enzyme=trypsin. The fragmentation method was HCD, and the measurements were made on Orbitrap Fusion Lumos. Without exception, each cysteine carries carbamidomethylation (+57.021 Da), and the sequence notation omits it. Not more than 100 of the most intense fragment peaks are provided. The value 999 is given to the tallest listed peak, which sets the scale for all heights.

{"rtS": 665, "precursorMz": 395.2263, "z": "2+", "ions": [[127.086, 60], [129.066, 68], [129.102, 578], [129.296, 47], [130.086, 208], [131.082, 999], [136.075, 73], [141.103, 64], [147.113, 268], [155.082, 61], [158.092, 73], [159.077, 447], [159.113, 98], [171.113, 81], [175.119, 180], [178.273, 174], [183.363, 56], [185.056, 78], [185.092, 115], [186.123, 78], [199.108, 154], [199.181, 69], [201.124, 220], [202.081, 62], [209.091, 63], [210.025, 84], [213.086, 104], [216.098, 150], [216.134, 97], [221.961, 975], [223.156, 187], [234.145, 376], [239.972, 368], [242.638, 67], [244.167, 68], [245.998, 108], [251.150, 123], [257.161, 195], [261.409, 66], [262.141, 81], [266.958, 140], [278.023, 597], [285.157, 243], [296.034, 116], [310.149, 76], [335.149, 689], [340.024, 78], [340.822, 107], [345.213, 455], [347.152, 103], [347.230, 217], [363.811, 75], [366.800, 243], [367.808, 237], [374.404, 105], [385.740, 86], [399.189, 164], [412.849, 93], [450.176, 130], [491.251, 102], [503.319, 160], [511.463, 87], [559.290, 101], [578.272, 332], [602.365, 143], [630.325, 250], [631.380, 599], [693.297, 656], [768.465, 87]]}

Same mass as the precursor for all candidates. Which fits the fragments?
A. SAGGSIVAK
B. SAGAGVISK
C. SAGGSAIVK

B: SAGAGVISK.

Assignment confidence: 0.99
Ions assigned: y1-H2O at 129.102 | y1-NH3 at 130.086 | a2 at 131.082 | y1 at 147.113 | b2 at 159.077 | b3 at 216.098 | y2-H2O at 216.134 | y2 at 234.145 | int(GAGV) at 285.157 | y3 at 347.230 | y5 at 503.319 | y7 at 631.380